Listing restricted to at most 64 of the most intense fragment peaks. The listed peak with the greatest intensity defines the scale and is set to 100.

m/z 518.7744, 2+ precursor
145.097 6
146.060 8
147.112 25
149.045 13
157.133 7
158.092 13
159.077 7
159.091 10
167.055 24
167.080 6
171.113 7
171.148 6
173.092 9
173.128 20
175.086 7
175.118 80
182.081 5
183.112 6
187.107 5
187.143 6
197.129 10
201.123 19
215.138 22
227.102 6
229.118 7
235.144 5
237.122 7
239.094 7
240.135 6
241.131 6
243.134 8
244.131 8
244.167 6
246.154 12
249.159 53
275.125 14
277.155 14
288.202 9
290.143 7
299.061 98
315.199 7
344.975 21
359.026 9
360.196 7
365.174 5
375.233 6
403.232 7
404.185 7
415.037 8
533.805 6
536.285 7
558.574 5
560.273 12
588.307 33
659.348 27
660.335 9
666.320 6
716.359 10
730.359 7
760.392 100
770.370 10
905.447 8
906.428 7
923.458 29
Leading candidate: IYTAALNDR (confidence 99%)
Molecular formula: C45H73N13O15 | Theoretical neutral mass: 1035.5349 Da | Precursor error: -0.6 ppm | Intensity explained: 42% | Backbone bonds with an ion: 7 of 8 | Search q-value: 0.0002 | From protein: E3 ubiquitin-protein ligase MYCBP2 (MYCBP2, O75592) | Organism: Homo sapiens | Neutral mass: 1035.534 Da | Order taken from the database: A5-L6
Identified fragments:
145.097 6 int(TA-CO)
146.060 8 n/a
147.112 25 n/a
149.045 13 n/a
157.133 7 n/a
158.092 13 y(1)-NH3
159.077 7 n/a
159.091 10 n/a
167.055 24 n/a
167.080 6 n/a
171.113 7 n/a
171.148 6 n/a
173.092 9 int(TA)
173.128 20 n/a
175.086 7 n/a
175.118 80 y(1)
182.081 5 n/a
183.112 6 n/a
187.107 5 n/a
187.143 6 n/a
197.129 10 n/a
201.123 19 n/a
215.138 22 n/a
227.102 6 n/a
229.118 7 n/a
235.144 5 n/a
237.122 7 n/a
239.094 7 n/a
240.135 6 n/a
241.131 6 n/a
243.134 8 n/a
244.131 8 n/a
244.167 6 n/a
246.154 12 n/a
249.159 53 a(2)
275.125 14 n/a
277.155 14 b(2)
288.202 9 n/a
290.143 7 y(2)
299.061 98 n/a
315.199 7 n/a
344.975 21 n/a
359.026 9 n/a
360.196 7 b(3)-H2O
365.174 5 n/a
375.233 6 n/a
403.232 7 n/a
404.185 7 y(3)
415.037 8 n/a
533.805 6 n/a
536.285 7 n/a
558.574 5 n/a
560.273 12 n/a
588.307 33 y(5)
659.348 27 y(6)
660.335 9 n/a
666.320 6 n/a
716.359 10 n/a
730.359 7 n/a
760.392 100 y(7)
770.370 10 n/a
905.447 8 y(8)-H2O
906.428 7 y(8)-NH3
923.458 29 y(8)

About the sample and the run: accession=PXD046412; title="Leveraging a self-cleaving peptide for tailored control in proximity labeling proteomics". The sample material stems from Homo sapiens. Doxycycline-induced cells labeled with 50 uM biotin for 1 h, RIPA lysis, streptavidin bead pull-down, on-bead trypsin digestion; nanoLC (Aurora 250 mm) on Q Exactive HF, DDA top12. The sample: material: cells; extract: streptavidin pull-down of biotinylated proteins. Digestion was done with trypsin. Source instrument: Q Exactive HF. The software merged each recognised isotope cluster into one peak at charge 1.